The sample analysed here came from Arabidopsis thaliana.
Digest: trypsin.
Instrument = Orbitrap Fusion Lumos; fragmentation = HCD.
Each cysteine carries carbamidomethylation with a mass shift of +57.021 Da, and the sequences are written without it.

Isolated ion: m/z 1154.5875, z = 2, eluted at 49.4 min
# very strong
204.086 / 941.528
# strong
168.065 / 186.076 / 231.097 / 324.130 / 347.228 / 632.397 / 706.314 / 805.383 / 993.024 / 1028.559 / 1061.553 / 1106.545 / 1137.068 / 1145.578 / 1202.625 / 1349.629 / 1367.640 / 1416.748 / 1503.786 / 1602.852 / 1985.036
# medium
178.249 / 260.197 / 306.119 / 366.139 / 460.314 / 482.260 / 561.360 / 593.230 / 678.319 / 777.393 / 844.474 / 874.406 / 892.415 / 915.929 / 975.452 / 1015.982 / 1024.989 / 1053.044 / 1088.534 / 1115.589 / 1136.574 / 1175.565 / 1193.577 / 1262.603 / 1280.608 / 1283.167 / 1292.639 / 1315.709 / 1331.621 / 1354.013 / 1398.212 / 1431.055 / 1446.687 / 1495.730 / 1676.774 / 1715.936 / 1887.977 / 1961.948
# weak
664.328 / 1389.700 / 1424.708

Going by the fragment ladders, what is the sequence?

The neutral mass of the precursor (m/z 1154.5875, 2+) is 2307.160 Da.

Series: y; read from: C-terminus; start: water plus a proton (19.018):
y2 260.197: +241.179 = maybe K + L/I; order not shown
y3 347.228: +87.031 = S
y4 460.314: +113.086 = L/I
y5 561.360: +101.046 = T
y6 632.397: +71.037 = A
y8 844.474: +212.077 = maybe D + P; order not shown
y9 941.528: +97.054 = P
y10 1028.559: +87.031 = S
y11 1115.589: +87.030 = S
y12 1202.625: +87.036 = S
y13 1315.709: +113.084 = L/I
y14 1416.748: +101.039 = T
y15 1503.786: +87.038 = S
y16 1602.852: +99.066 = V
y17 1715.936: +113.084 = L/I
y19 1887.977: +172.041 = maybe D + G; order not shown
y20 1985.036: +97.059 = P
Step from the last y ion to MH+: 323.13 = maybe H + W; order not shown

b-ion ladder, read starting at the N-terminus, from a single proton (1.007):
b ion 324.130: +323.123 = maybe H + W; order not shown
b ion 593.230: +269.100 = a stretch of undetermined residues
b ion 706.314: +113.084 = L/I
b ion 805.383: +99.069 = V
b ion 892.415: +87.032 = S
b ion 1106.545: +214.130 = maybe L/I + T; order not shown
b ion 1193.577: +87.032 = S
b ion 1280.608: +87.031 = S
b ion 1367.640: +87.032 = S
b ion 1676.774: +309.134 = a stretch of undetermined residues
b ion 1961.948: +285.174 = a stretch of undetermined residues
Beyond the last b ion, up to the whole peptide (MH+, less water): 328.21 = a stretch of undetermined residues

So far the sequence reads <gap 323.123>P<gap 172.041>LVSTLSSSP<gap 212.077>ATLS<gap 241.179>, with masses in place of the unread parts. L = Leu or Ile.

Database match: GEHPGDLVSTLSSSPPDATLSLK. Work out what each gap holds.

323.123 = GEH (calculated 323.123)
172.041 = GD (calculated 172.048)
212.077 = PD (calculated 212.080)
241.179 = LK (calculated 241.179)
Total: 2307.159 Da calculated, 2307.160 Da from the precursor.

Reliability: secure, 99%
Fragment matches:
941.528,y9
324.130,b3
1503.786,y15
805.383,b8
1367.640,b14
993.024,y20 2+
1985.036,y20
1202.625,y12
1145.578,precursor-H2O 2+
632.397,y6
1061.553,y21 2+
1349.629,b14-H2O
706.314,b7
1106.545,b11
1028.559,y10
347.228,y3
1416.748,y14
1602.852,y16
1115.589,y11
593.230,b6
1315.709,y13
1715.936,y17
1193.577,b12
1676.774,b17
306.119,b3-H2O
1280.608,b13
561.360,y5
892.415,b9
1088.534,b11-H2O
874.406,b18 2+
460.314,y4
1961.948,b20
1053.044,y21-NH3 2+
1175.565,b12-H2O
915.929,b19-H2O 2+
975.452,b10-H2O
1262.603,b13-H2O
844.474,y8
1887.977,y19
1024.989,b21 2+
1015.982,b21-H2O 2+
482.260,internal PGDLV
1446.687,b15-H2O
678.319,a7
260.197,y2